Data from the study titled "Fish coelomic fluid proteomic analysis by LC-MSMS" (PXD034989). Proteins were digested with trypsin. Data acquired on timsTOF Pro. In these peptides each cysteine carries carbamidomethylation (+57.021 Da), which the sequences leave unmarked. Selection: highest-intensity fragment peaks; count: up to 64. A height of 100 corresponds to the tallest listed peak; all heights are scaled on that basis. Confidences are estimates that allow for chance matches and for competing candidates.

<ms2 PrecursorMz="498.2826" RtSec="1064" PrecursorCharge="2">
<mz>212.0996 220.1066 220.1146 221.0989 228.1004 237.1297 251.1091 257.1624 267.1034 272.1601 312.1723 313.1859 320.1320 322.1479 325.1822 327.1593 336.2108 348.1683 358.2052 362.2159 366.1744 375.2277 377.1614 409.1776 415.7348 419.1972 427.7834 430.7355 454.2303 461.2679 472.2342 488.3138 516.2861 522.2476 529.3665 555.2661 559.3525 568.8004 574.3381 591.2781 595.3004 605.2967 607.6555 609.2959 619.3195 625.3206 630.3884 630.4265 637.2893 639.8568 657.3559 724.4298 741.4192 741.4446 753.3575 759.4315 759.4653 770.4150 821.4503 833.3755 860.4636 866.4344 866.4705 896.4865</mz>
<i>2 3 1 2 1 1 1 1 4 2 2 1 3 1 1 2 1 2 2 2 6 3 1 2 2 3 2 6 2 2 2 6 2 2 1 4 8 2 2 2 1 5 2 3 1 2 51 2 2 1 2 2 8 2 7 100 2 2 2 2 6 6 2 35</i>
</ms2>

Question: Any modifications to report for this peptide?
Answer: No, nothing to report.

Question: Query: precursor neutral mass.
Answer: 994.551 Da [(m/z − 1.00728) × 2].

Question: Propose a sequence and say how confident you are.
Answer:
#1 VHEAAISLR (prob. 99%)

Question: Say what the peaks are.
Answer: 237.13 (b2); 272.16 (internal AIS); 348.17 (b3-H2O); 358.21 (y3-NH3); 366.17 (b3); 375.23 (y3); 409.18 (internal HEAA); 419.20 (b4-H2O); 488.31 (y4); 559.35 (y5); 630.39 (y6); 741.42 (y7-H2O); 759.43 (y7); 821.45 (b8); 896.49 (y8)

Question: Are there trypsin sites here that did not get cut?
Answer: No, none.

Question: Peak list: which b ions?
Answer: b2, b3 and b8.

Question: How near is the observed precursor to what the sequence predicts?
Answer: Error in ppm: -5.3 (calculated m/z 498.2853).

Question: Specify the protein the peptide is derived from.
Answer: VWFA domain-containing protein (A0A8C9XAL7, Sander lucioperca), residues 294 to 302; number of other genes with the same peptide: 2.